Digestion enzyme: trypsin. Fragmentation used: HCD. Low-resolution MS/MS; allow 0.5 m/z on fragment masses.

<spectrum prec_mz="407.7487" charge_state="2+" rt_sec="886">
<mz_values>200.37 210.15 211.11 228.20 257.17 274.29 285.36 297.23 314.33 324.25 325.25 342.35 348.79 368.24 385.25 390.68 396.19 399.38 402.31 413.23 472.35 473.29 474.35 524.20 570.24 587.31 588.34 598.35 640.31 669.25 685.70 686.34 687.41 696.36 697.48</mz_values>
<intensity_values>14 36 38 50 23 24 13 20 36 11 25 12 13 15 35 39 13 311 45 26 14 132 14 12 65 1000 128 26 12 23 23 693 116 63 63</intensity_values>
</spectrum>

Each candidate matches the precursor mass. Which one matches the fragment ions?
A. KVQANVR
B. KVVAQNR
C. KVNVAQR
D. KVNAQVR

It is D, KVNAQVR.

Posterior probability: 99%
Matched peaks:
* 210.15 = b2-H2O
* 211.11 = b2-NH3
* 228.20 = b2
* 257.17 = y2-NH3
* 274.29 = y2
* 314.33 = a3
* 324.25 = b3-H2O
* 325.25 = b3-NH3
* 402.31 = y3
* 413.23 = b4
* 473.29 = y4
* 474.35 = y4 isotope
* 570.24 = y5-NH3
* 587.31 = y5
* 588.34 = y5 isotope
* 686.34 = y6
* 687.41 = y6 isotope